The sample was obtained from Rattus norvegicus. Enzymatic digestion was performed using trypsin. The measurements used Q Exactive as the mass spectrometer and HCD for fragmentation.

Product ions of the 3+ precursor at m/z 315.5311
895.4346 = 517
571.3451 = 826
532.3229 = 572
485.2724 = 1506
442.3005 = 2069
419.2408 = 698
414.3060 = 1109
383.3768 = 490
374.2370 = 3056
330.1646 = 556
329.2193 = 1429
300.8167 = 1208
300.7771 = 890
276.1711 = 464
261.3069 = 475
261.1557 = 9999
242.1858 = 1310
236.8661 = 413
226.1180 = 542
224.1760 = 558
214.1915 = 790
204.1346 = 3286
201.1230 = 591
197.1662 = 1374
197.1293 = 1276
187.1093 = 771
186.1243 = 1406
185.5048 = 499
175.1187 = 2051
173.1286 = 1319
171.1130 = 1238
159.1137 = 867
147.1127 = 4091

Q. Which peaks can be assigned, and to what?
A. y1+ +K (147.1127); y2+ +G (204.1346); y3+ +G (261.1557); y4+ +L (374.2370); b2+ +KL (242.1858); b3+ +S (329.2193); b4+ +L (442.3005); b5+ +E (571.3451); y2-H2O+ (186.1243); y2-NH3+ (187.1093); y5-H2O+ (485.2724); b2-H2O+ (224.1760); a2+ (214.1915); a4+ (414.3060); internal LG (171.1130); internal LS-CO (173.1286); internal LS (201.1230); internal SLE (330.1646)

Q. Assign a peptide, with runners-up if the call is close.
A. KLSLELGGK 99%

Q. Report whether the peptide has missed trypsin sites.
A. 1, C-terminal to K1.

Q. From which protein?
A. 2-aminomuconic semialdehyde dehydrogenase (Aldh8a1, D3ZXY4), residues 249 to 257 (shared; other genes: 1).

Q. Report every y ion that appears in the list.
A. y1, y2, y3 and y4.

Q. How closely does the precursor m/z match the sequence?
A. The error is +1.3 ppm, given a calculated m/z of 315.5307.